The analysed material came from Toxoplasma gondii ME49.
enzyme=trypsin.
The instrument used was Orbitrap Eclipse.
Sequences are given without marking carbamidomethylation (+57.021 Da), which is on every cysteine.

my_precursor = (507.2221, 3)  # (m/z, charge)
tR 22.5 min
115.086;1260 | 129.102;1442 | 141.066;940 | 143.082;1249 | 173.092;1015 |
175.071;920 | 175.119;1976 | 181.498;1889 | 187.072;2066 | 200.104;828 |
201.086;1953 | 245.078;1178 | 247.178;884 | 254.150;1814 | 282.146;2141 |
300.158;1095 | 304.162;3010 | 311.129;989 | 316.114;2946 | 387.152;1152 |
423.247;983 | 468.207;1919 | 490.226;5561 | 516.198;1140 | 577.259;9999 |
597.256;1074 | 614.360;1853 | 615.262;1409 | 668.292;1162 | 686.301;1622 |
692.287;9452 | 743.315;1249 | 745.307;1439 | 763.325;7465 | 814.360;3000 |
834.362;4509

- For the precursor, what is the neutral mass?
  1518.644 Da = 3 × (m/z − 1.00728).

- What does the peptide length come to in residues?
  Residue count: 15.

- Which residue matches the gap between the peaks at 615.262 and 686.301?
  Gap 71.039: alanine (A), residue mass 71.037.

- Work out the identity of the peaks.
  - 175.12: y1+
- 304.16: y2+
- 490.23: y4+
- 577.26: y5+
- 692.29: y6+
- 763.33: y7+
- 834.36: y8+
- 201.09: b2+
- 300.16: b3+
- 615.26: b6+
- 686.30: b7+
- 745.31: y7-H2O+
- 282.15: b3-H2O+
- 468.21: b5-H2O+
- 597.26: b6-H2O+
- 668.29: b7-H2O+
- 173.09: a2+
- 115.09: int(AA-CO)
- 143.08: int(AA)
- 187.07: int(AD)
- 245.08: int(DE)
- 316.11: int(ADE)
- 387.15: int(ADEA)

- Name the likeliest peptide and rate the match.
  EAVADEAAADSGEER, 0.99

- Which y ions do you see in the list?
  y1, y2, y4, y5, y6, y7 and y8.

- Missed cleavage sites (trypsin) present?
  Zero missed sites.